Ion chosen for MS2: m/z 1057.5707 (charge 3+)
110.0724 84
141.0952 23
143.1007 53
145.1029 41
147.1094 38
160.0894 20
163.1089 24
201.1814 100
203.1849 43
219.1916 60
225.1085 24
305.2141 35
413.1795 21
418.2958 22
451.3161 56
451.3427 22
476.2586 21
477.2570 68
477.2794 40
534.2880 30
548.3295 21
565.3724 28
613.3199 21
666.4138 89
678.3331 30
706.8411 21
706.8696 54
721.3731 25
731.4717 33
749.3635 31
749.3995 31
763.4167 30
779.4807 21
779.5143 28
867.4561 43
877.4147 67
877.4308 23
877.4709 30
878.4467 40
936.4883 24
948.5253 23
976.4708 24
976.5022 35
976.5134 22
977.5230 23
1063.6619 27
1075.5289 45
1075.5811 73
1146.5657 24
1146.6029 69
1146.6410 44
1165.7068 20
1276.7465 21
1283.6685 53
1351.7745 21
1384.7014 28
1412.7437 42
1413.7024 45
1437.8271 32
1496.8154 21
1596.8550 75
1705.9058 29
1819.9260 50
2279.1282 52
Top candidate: (+304.21)-GDGSGAQVVAHELAHSWTGNLITNK(+304.21), probability 0.99
PTMs: an iTRAQ 8-plex tag on the N-terminus and an iTRAQ 8-plex tag on K25
Calculated mass: 3169.6730 Da
Explained intensity: 46%
Order not shown by the fragments: G1-D2, S4-G5, S16-T18, G19-N20
Marked peaks:
H immonium: 110.0724
cleaved tag: 305.2141
y1: 451.3161
b2: 477.2570
b3: 534.2880
y2-NH3: 548.3295
y2: 565.3724
y3: 666.4138
b5: 678.3331
b12++: 706.8696
b6: 749.3635
b13++: 763.4167
y4: 779.4807
b15++: 867.4561
b7: 877.4308
b8: 976.5022
y7: 1063.6619
b9: 1075.5811
b10: 1146.6029
b11: 1283.6685
b12: 1412.7437
y10: 1437.8271
b14: 1596.8550
b20: 2279.1282

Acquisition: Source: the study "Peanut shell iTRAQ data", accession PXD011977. organism=Arachis hypogaea. Sample details: run type: fraction series; material: shell; extract: high-pH reversed-phase peptide fraction; itraq channels: mixed treatment conditions. The sample was digested using trypsin. Measured on TripleTOF 5600.